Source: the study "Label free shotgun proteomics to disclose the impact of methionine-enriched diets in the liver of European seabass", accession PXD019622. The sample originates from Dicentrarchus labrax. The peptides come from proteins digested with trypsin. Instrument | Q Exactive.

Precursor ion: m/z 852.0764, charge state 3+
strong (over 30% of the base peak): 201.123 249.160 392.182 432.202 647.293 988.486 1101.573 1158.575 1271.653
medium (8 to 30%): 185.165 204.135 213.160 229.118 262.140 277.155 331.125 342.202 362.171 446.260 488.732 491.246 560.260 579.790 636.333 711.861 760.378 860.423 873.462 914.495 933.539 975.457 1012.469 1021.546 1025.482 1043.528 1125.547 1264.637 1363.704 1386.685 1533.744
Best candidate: YLDLSDQWFDLPAGTRDDALDK
Confidence: 0.90
Close rivals: none in contention
PTMs: none | Chemical formula: C114H168N28O39 | Calculated monoisotopic mass: 2553.2023 Da | Explained intensity: 52% | Bonds covered: 10 of 21 | Taxon: Dicentrarchus labrax | Measured neutral mass: 2553.207 Da | Residues whose order the peaks leave open: Y1-L2, S5-Q7, P12-D18, A19-L20, D21-K22
Annotation: a2 249.16, b3 392.18, y11 1158.58, int(LS) 201.12, y12 1271.65, b2 277.16, int(LDL) 342.20, int(LD) 229.12, y12++ 636.33, y2 262.14, y4 446.26, y11++ 579.79, y14 1533.74, y18++ 1025.48, int(SDQ) 331.13, y15++ 860.42, y13 1386.69